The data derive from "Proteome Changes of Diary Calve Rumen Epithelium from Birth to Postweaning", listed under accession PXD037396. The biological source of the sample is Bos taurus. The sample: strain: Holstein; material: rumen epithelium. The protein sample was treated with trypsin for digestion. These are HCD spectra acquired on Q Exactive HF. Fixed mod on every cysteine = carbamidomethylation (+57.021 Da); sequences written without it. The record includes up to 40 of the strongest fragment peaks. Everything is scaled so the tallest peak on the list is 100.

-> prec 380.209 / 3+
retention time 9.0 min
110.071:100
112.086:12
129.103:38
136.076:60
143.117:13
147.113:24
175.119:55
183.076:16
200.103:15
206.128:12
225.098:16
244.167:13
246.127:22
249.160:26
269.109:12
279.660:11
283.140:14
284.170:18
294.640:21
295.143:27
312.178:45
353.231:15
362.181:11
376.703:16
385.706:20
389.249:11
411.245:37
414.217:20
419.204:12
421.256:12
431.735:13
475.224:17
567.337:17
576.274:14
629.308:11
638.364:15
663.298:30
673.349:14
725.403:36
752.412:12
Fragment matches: y1 (175.119), y2 (312.178), y3 (411.245), y3^2 (206.128), y5 (567.337), y5^2 (284.170), y6 (638.364), y7 (725.403), y8^2 (431.735), b3 (414.217), b6 (629.308), a2 (249.160), int HS (225.098), immonium H (110.071), immonium R-NH3 (112.086), immonium Y (136.076)
Interpretation: YIHSAGVVHR 0.99
Calculated mass: 1137.6043 Da; Intensity explained: 55%; Bond coverage: 8 of 9; Protein's organism: Bos taurus; Observed mass: 1137.605 Da; Order not shown by the fragments: Y1-I2